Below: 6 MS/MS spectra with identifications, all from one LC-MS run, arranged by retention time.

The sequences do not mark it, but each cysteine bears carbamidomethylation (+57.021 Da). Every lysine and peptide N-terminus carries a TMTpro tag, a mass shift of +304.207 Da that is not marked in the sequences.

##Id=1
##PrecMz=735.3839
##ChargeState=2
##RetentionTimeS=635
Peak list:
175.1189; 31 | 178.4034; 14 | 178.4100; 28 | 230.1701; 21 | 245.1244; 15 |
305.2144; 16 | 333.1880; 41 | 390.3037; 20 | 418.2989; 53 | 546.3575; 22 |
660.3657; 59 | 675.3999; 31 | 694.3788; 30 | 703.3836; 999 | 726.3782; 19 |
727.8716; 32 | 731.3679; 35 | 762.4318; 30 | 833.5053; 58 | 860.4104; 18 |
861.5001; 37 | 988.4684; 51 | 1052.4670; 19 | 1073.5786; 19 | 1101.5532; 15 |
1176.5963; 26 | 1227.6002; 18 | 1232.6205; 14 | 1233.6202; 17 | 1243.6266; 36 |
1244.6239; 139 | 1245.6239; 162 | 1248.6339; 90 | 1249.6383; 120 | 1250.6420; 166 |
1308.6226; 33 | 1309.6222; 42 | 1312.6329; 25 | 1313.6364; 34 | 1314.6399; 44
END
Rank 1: LQESVM(+15.99)EASR [high, 90%]
Error: +1.1 ppm
Peaks accounted for: 175.12 y1, 245.12 y2-NH3, 305.21 tag ion, 333.19 y3, 390.30 a1, 418.30 b1, 546.36 b2, 675.40 b3, 703.38 prec-CH4SO^2+, 726.38 prec-H2O^2+, 731.37 y7-CH4SO, 762.43 b4, 833.51 a5, 860.41 y8-CH4SO, 861.50 b5, 988.47 y9-CH4SO, 1052.47 y9, 1073.58 b7-CH4SO

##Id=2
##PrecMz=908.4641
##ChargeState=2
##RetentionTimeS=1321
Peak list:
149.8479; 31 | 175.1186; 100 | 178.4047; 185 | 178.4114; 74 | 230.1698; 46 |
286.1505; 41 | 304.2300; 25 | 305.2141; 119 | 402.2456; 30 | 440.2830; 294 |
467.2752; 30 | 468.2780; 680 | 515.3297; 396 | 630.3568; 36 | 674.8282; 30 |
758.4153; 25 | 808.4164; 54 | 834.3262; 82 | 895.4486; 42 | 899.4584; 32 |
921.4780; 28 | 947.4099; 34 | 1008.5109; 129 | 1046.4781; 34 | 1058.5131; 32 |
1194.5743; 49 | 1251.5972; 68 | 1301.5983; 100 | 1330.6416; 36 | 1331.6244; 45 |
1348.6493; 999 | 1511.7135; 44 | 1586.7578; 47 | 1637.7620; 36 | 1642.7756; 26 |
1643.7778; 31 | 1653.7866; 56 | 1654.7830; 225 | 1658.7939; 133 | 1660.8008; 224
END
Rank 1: YPGGESYQDLVQR [very high, 99%]
Error: +0.7 ppm
Peaks accounted for: 175.12 y1, 286.15 y2-NH3, 305.21 tag ion, 402.25 y3, 440.28 a1, 468.28 b1, 515.33 y4, 630.36 y5, 674.83 y12^2+, 758.42 y6, 808.42 b5, 895.45 b6, 899.46 prec-H2O^2+, 921.48 y7, 1008.51 y8, 1058.51 b7, 1194.57 y10, 1251.60 y11, 1301.60 b9, 1330.64 y12-H2O, 1331.62 y12-NH3, 1348.65 y12

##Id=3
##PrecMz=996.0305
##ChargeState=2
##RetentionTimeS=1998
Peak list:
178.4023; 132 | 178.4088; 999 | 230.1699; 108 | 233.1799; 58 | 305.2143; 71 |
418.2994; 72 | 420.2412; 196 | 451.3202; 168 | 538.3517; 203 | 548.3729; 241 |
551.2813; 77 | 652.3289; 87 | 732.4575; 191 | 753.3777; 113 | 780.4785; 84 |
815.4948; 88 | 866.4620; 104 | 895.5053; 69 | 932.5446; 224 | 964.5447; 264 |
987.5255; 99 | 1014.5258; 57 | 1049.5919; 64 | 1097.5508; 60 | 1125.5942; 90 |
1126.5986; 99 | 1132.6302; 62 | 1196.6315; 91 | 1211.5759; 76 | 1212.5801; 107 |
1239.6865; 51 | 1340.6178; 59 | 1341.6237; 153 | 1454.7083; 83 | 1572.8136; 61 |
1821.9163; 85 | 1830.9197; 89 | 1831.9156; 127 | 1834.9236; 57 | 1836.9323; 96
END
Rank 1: DMTTITEDEISK [very high, 99%]
Error: +1.9 ppm
Peaks accounted for: 305.21 tag ion, 420.24 b1, 451.32 y1, 538.35 y2, 551.28 b2, 652.33 b3, 753.38 b4, 780.48 y4, 866.46 b5, 895.51 y5, 1125.59 y7, 1126.60 y7 13C, 1211.58 b8, 1212.58 b8 13C, 1340.62 b9

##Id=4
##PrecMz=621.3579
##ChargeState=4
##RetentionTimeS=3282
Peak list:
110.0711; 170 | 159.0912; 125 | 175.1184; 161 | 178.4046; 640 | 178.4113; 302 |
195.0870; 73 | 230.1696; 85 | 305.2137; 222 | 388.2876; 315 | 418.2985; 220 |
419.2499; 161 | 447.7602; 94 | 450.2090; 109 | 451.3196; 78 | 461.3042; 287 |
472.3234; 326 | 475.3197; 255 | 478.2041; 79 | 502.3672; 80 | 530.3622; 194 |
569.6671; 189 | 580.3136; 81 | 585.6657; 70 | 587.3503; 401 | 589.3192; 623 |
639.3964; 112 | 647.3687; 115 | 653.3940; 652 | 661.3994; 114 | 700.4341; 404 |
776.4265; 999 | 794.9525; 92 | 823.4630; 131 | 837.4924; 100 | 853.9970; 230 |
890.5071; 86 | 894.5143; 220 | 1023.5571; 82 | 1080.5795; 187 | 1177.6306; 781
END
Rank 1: LGWDPKPGEGHLDALLR [very high, 99%]
Error: +1.4 ppm
Peaks accounted for: 110.07 H immonium, 159.09 W immonium, 175.12 y1, 195.09 int. GH, 305.21 tag ion, 418.30 b1, 419.25 y7^2+, 447.76 y8^2+, 472.32 y4, 475.32 b2, 478.20 int. PGEGH, 502.37 int. PK-CO, 530.36 int. PK, 569.67 y13^3+, 580.31 y11-H2O^2+, 587.35 y5, 589.32 y11^2+, 653.39 b6^2+, 661.40 b3, 700.43 y6, 776.43 b4, 794.95 b9^2+, 823.46 b10^2+, 837.49 y7, 854.00 y13^2+, 894.51 y8, 1023.56 y9, 1080.58 y10, 1177.63 y11

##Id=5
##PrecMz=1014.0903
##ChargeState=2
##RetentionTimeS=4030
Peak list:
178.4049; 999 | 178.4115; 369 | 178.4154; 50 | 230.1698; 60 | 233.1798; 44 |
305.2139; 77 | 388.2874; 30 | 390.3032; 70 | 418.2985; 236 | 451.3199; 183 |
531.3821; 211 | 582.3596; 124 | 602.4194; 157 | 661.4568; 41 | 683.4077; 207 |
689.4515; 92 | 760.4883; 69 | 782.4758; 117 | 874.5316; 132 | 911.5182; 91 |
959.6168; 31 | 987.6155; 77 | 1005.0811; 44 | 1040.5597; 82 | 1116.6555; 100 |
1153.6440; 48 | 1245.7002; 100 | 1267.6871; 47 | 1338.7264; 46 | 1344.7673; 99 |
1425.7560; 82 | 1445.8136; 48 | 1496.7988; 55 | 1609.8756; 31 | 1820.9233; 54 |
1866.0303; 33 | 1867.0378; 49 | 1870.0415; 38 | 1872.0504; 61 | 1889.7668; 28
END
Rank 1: LLASANLEEVTMK [very high, 99%]
Error: +1.5 ppm
Peaks accounted for: 305.21 tag ion, 390.30 a1, 418.30 b1, 451.32 y1, 531.38 b2, 582.36 y2, 602.42 b3, 661.46 a4, 683.41 y3, 689.45 b4, 760.49 b5, 782.48 y4, 874.53 b6, 911.52 y5, 959.62 a7, 987.62 b7, 1005.08 prec-H2O^2+, 1040.56 y6, 1116.66 b8, 1153.64 y7, 1245.70 b9, 1267.69 y8, 1338.73 y9, 1344.77 b10, 1425.76 y10, 1445.81 b11, 1496.80 y11, 1609.88 y12

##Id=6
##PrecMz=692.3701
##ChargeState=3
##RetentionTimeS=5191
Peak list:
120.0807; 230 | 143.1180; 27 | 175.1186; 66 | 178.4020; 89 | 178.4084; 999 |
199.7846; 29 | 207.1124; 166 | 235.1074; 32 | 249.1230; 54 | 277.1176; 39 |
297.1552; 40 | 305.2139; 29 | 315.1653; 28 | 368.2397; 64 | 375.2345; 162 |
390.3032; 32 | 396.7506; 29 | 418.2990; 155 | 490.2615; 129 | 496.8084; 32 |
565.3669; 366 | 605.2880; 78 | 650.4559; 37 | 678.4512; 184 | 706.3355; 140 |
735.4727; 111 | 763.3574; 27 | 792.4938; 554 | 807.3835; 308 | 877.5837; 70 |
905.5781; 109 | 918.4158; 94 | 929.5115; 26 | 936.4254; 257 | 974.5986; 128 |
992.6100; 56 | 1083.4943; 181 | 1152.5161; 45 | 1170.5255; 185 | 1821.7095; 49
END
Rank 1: LFIGGLSFETTDDSLR [very high, 99%]
Error: -1.1 ppm
Peaks accounted for: 120.08 F immonium, 175.12 y1, 207.11 int. SF-CO, 235.11 int. SF, 249.12 int. FE-CO, 277.12 int. FE, 305.21 tag ion, 315.17 int. GGLS, 375.23 y3, 390.30 a1, 418.30 b1, 490.26 y4, 565.37 b2, 605.29 y5, 650.46 a3, 678.45 b3, 706.34 y6, 735.47 b4, 792.49 b5, 807.38 y7, 877.58 a6, 905.58 b6, 918.42 y8-H2O, 936.43 y8, 974.60 b7-H2O, 992.61 b7, 1083.49 y9, 1152.52 y10-H2O, 1170.53 y10

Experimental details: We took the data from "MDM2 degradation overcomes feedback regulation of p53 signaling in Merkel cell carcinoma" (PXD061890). Derived from Homo sapiens. enzyme=trypsin. Spectra were acquired by HCD fragmentation; the instrument was Orbitrap Fusion Lumos.